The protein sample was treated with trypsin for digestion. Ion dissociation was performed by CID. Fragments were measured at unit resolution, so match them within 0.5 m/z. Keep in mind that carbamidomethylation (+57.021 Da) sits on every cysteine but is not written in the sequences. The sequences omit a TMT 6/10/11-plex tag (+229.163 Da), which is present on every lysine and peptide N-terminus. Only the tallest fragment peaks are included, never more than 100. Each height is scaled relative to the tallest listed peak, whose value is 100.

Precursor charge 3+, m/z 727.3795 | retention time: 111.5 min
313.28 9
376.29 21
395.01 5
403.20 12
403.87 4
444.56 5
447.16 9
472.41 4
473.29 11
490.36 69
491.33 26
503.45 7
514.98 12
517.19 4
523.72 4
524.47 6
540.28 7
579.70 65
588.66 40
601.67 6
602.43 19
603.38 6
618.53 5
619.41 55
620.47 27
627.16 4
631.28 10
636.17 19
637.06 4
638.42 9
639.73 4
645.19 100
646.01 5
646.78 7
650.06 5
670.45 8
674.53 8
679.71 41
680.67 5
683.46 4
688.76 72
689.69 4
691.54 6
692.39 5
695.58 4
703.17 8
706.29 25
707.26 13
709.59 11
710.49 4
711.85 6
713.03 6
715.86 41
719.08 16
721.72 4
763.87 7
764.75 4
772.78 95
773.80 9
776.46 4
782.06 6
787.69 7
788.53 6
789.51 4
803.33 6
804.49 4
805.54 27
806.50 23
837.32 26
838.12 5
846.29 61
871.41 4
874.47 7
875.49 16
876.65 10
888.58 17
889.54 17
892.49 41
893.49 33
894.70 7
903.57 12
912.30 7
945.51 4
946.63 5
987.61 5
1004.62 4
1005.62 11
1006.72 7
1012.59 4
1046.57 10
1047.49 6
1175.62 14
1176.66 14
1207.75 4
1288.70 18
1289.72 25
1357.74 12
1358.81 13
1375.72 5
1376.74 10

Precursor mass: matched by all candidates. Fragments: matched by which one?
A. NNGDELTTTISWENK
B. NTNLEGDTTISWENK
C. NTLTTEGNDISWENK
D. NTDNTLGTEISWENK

Choose D, NTDNTLGTEISWENK.

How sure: high, 99%
Peak labels: 376.29 y1; 490.36 y2; 619.41 y3; 805.54 y4; 403.20 y4^2+; 892.49 y5; 1005.62 y6; 618.53 y8^2+; 646.78 y9^2+; 888.58 b6; 945.51 b7; 1046.57 b8; 1175.62 b9; 588.66 b9^2+; 1288.70 b10; 645.19 b10^2+; 1375.72 b11; 688.76 b11^2+; 846.29 b13^2+; 874.47 y5-H2O; 875.49 y5-NH3; 987.61 y6-H2O; 514.98 b8-H2O^2+; 1357.74 b11-H2O; 679.71 b11-H2O^2+; 473.29 b7^2+ or y2-NH3; 491.33 y2 isotope; 620.47 y3 isotope; 876.65 y5-NH3 isotope; 1006.72 y6 isotope; 1047.49 b8 isotope